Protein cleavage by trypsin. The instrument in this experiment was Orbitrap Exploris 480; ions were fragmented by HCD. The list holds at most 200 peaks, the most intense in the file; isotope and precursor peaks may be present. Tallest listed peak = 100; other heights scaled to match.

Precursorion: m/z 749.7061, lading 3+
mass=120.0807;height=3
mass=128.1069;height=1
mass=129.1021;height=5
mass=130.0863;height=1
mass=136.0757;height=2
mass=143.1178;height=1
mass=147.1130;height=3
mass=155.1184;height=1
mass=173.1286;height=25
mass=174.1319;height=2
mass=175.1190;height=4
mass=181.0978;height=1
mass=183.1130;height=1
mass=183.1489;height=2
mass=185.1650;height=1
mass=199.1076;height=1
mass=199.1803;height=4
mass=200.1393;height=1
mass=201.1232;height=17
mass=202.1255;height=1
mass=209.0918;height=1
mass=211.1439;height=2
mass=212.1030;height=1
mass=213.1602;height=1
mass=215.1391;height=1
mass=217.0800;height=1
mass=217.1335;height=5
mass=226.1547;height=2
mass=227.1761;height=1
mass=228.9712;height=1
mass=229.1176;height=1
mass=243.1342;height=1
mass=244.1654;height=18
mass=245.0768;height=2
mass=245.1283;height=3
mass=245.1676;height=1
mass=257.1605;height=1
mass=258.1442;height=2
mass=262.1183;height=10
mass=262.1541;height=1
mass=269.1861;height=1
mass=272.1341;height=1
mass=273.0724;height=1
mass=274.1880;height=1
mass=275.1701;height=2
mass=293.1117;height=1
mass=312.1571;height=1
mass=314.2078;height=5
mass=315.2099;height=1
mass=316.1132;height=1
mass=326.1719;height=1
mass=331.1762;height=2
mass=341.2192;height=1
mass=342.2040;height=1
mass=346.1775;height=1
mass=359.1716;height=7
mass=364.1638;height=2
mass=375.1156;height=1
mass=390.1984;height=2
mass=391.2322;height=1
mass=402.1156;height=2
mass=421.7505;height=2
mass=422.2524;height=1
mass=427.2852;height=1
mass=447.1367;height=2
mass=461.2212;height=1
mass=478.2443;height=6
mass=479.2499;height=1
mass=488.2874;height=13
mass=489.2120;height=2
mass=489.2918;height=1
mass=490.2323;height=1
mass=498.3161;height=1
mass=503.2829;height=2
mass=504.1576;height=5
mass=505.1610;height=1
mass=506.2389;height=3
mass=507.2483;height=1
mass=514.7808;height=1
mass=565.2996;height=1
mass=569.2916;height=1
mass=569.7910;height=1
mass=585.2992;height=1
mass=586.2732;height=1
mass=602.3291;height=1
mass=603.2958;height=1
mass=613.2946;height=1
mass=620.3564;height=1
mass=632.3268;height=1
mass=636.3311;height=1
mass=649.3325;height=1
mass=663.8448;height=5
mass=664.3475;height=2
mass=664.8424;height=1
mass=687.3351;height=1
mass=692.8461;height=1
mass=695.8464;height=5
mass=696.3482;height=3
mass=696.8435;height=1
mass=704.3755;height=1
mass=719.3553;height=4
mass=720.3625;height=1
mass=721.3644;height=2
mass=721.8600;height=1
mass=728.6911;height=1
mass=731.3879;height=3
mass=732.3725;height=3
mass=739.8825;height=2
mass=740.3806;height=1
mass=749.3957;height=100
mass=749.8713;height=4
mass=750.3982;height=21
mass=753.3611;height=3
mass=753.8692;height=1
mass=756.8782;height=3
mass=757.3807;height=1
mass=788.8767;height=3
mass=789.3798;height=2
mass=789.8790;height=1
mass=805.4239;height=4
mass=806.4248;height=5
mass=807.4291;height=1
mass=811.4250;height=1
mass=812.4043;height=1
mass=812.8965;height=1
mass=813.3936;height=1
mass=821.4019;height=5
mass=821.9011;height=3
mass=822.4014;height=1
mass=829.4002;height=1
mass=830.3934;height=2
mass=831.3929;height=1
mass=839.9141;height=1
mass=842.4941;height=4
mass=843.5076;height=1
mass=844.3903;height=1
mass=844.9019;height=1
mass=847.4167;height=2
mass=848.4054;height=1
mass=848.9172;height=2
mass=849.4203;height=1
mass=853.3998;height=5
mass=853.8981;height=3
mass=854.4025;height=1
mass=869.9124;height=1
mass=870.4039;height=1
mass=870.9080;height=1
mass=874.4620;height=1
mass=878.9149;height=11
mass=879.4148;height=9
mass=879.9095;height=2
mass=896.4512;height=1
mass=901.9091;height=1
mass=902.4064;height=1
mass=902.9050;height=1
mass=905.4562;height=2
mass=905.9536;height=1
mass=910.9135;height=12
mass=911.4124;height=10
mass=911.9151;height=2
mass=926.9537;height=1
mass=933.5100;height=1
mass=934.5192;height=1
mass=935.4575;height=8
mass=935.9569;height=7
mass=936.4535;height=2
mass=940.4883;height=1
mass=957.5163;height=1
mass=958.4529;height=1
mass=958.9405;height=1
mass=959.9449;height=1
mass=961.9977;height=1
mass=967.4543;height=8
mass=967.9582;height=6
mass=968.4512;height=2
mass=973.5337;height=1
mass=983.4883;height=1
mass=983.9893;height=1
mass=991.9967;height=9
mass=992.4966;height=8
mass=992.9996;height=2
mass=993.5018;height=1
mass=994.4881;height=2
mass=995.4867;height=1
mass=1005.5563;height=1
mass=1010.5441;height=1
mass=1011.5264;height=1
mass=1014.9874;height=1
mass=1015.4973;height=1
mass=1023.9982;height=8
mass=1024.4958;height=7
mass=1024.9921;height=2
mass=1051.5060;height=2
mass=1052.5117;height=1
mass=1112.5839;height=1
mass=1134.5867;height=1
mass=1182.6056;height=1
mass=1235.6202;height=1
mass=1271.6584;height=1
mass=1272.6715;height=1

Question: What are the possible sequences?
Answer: TVLLDEADNM(ox)TADAQQALRR 99%

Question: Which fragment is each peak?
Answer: 173.1286 [a2] | 174.1319 [a2 13C] | 175.1190 [y1] | 183.1130 [b2-H2O] | 201.1232 [b2] | 202.1255 [b2 13C] | 314.2078 [b3] | 315.2099 [b3 13C] | 316.1132 [DEA internal] | 342.2040 [LLD internal] | 421.7505 [y7 2+] | 422.2524 [y7 2+ 13C] | 498.3161 [y4-NH3] | 514.7808 [y9 2+] | 663.8448 [y12-CH4SO 2+] | 664.3475 [y12-CH4SO 2+ 13C] | 687.3351 [y12-NH3 2+] | 695.8464 [y12 2+] | 696.3482 [y12 2+ 13C] | 696.8435 [y12 2+ 13C2] | 721.3644 [y13-CH4SO 2+] | 721.8600 [y13-CH4SO 2+ 13C] | 753.3611 [y13 2+] | 753.8692 [y13 2+ 13C] | 756.8782 [y14-CH4SO 2+] | 757.3807 [y14-CH4SO 2+ 13C] | 788.8767 [y14 2+] | 789.3798 [y14 2+ 13C] | 789.8790 [y14 2+ 13C2] | 821.4019 [y15-CH4SO 2+] | 821.9011 [y15-CH4SO 2+ 13C] | 822.4014 [y15-CH4SO 2+ 13C2] | 842.4941 [y7] | 844.3903 [y15-H2O 2+] | 853.3998 [y15 2+] | 853.8981 [y15 2+ 13C] | 854.4025 [y15 2+ 13C2] | 878.9149 [y16-CH4SO 2+] | 879.4148 [y16-CH4SO 2+ 13C] | 879.9095 [y16-CH4SO 2+ 13C2] | 901.9091 [y16-H2O 2+] | 902.4064 [y16-NH3 2+] | 902.9050 [y16-NH3 2+ 13C] | 910.9135 [y16 2+] | 911.4124 [y16 2+ 13C] | 911.9151 [y16 2+ 13C2] | 935.4575 [y17-CH4SO 2+] | 935.9569 [y17-CH4SO 2+ 13C] | 936.4535 [y17-CH4SO 2+ 13C2] | 940.4883 [y8-NH3] | 957.5163 [y8] | 958.4529 [y17-H2O 2+] | 958.9405 [y17-NH3 2+] | 967.4543 [y17 2+] | 967.9582 [y17 2+ 13C] | 968.4512 [y17 2+ 13C2] | 991.9967 [y18-CH4SO 2+] | 992.4966 [y18-CH4SO 2+ 13C] | 992.9996 [y18-CH4SO 2+ 13C2] | 993.5018 [y18-CH4SO 2+ 13C3] | 1010.5441 [y9-H2O] | 1011.5264 [y9-NH3] | 1014.9874 [y18-H2O 2+] | 1015.4973 [y18-H2O 2+ 13C] | 1023.9982 [y18 2+] | 1024.4958 [y18 2+ 13C] | 1024.9921 [y18 2+ 13C2] | 1112.5839 [y10-NH3]

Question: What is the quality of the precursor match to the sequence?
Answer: The expected m/z is 749.7060, making the error +0.2 ppm.

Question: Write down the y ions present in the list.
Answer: y1, y7, y8, y9, y12, y13, y14, y15, y16, y17 and y18.

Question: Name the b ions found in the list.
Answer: b2 and b3.